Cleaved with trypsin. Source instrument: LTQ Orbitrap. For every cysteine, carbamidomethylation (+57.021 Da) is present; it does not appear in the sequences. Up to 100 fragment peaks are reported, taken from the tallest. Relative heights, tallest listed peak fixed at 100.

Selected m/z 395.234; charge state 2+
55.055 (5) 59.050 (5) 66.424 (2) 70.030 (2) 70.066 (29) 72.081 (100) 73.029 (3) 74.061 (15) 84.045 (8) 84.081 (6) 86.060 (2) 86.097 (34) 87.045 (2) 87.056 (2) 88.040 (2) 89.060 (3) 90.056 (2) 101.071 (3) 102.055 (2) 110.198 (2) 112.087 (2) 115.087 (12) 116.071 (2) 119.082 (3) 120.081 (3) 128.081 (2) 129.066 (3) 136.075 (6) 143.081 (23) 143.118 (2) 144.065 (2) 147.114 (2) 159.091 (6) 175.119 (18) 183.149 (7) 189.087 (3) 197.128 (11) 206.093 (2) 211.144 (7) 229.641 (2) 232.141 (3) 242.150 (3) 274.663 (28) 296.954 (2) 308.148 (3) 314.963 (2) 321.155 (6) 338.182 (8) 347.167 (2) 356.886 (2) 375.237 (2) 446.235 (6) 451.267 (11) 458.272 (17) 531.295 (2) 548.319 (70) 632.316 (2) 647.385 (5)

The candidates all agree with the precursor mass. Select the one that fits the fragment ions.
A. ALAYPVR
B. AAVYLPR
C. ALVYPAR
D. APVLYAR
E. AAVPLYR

Choice E, AAVPLYR. b and y ions with a match: 1 for A, 6 for B, 1 for C, 1 for D and 8 for E.

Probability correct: 0.98
Fragment assignments:
ion	m/z
imm P	70.066
imm V	72.081
imm L/I	86.097
imm R-NH3	112.087
a2	115.087
imm Y	136.075
b2	143.081
y1	175.119
internal PL-CO	183.149
internal VP	197.128
internal PL	211.144
b3	242.150
y4 2+	274.663
y2-NH3	321.155
y2	338.182
y3	451.267
y4-NH3	531.295
y4	548.319
y5	647.385